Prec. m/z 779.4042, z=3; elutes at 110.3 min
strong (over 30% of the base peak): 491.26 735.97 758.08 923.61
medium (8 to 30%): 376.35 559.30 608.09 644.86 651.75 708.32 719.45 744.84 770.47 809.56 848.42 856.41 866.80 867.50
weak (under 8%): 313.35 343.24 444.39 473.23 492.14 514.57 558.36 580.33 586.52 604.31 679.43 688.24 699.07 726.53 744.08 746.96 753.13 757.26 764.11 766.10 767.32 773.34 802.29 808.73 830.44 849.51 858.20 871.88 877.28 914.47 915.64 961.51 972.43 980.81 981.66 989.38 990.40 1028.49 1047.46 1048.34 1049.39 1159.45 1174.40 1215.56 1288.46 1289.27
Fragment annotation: [(376.35, "y1"), (444.39, "b2"), (473.23, "y2-H2O"), (491.26, "y2"), (492.14, "y2 iso1"), (559.30, "b3"), (604.31, "y3"), (644.86, "b10 2+"), (719.45, "y4"), (735.97, "b12-H2O 2+"), (744.84, "b12 2+"), (809.56, "b13 2+"), (830.44, "y5-H2O"), (848.42, "y5"), (849.51, "y5 iso1"), (856.41, "b6"), (866.80, "b14 2+"), (914.47, "b15-H2O 2+"), (923.61, "b15 2+"), (961.51, "y6"), (1028.49, "b8")]
Top candidate: (tmt)-TLDPSIDGMESLEDLDK(tmt), 99%
Mods: a TMT 6/10/11-plex tag on the N-terminus and a TMT 6/10/11-plex tag on K17
Molecular formula: C94[13C]8H168N20[15N]2O37S
Monoisotopic mass: 2335.1871 Da
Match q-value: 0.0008

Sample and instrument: Species: Mus musculus. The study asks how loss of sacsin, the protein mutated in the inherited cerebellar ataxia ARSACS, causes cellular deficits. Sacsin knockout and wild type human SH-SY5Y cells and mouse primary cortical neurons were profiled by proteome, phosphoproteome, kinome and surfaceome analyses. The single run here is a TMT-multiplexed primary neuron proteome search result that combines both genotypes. Enzyme: trypsin. Acquired with CID fragmentation. MS2 resolution: low (0.5 m/z tolerance).